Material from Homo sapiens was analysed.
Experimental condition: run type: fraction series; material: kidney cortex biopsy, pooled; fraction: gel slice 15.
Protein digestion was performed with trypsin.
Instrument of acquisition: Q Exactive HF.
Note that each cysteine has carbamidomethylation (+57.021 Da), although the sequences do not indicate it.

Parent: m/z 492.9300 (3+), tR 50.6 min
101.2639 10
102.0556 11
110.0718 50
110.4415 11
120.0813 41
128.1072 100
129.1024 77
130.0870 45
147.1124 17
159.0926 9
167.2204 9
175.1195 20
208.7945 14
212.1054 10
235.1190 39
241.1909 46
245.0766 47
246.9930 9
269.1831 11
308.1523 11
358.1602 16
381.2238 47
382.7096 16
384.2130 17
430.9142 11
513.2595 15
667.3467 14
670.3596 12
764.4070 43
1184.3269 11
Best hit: (ac)-LLDELSPNTAPHK [high, 90%]
Modified residues: acetylation on the N-terminus
Error: +4.2 ppm
Cleavages seen: 7 of 12
Source protein: Ferrochelatase, mitochondrial (FECH, P22830)
Organism: Homo sapiens
Residues whose order the peaks leave open: L1-L2, L5-S6, N8-A10, P11-H12
Marked peaks: 147.1124 -> y1, 381.2238 -> y3, 667.3467 -> y6, 764.4070 -> y7, 382.7096 -> y7++, 269.1831 -> b2, 384.2130 -> b3, 513.2595 -> b4, 129.1024 -> y1-H2O, 130.0870 -> y1-NH3, 128.1072 -> a1, 241.1909 -> a2, 235.1190 -> internal PH, 245.0766 -> internal DE, 358.1602 -> internal LDE, 102.0556 -> imm. E, 110.0718 -> imm. H